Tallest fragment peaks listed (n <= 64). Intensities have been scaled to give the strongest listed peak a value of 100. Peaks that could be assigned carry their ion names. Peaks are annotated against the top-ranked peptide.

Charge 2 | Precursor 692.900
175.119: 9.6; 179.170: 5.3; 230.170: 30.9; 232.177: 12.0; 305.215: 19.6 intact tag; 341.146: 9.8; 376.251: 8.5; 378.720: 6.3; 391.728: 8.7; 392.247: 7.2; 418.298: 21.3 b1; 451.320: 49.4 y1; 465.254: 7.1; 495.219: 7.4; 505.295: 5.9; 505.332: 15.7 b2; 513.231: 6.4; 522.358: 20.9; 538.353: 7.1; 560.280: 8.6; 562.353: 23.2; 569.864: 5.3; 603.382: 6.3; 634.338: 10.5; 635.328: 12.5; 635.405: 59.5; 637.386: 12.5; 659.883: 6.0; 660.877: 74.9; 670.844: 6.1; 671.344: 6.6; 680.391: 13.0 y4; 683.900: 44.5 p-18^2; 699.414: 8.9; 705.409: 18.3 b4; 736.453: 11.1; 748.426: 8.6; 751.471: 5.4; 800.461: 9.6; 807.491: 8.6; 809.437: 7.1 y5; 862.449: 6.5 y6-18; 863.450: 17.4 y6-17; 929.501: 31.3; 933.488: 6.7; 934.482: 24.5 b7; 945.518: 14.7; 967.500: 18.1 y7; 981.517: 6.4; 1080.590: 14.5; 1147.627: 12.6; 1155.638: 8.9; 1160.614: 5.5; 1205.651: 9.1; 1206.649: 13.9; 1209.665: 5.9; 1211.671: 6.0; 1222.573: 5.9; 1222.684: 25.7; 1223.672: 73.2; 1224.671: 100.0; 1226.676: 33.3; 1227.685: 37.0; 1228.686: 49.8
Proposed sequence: (tmtpro)-LSAEGGDK(tmtpro)
Certainty: 98%
Alternatives: n/a
Molecular formula: C47[13C]14H103N11[15N]4O20; Calculated monoisotopic mass: 1383.7855 Da; Explained intensity: 22%; Bonds covered: 5 of 7; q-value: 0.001; Taxon: Mus musculus; Observed mass: 1383.785 Da

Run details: In terms of species, the sample is from Mus musculus. Recorded for this sample: extract: streptavidin-enriched biotinylated proteins; fraction: fraction 4. Cleavage enzyme: trypsin. Fragment ions were generated by HCD.